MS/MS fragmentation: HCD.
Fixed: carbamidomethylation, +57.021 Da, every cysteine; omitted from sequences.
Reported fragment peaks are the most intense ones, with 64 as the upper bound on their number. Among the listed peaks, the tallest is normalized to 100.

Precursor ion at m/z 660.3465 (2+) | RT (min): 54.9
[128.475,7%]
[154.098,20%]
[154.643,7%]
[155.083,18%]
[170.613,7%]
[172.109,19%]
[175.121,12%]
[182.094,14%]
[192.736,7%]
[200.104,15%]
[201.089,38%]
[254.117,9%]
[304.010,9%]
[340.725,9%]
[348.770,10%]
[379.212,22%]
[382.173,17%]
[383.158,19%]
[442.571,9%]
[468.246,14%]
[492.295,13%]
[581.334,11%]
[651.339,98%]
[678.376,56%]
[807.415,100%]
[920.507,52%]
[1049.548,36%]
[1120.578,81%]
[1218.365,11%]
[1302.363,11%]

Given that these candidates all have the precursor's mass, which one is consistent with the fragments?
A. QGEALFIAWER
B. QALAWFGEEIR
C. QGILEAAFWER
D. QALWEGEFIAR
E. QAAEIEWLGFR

E, QAAEIEWLGFR. Ion matches (b and y): 1 for A, 3 for B, 1 for C, 3 for D and 9 for E.

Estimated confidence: 99%
Peak assignments:
a2	172.109
y1	175.121
b2-18	182.094
b2	200.104
int(AE)	201.089
b3-17	254.117
y3	379.212
b4-18	382.173
b4-17	383.158
y4	492.295
prec-18^2	651.339
y5	678.376
y6	807.415
y7	920.507
y8	1049.548
y9	1120.578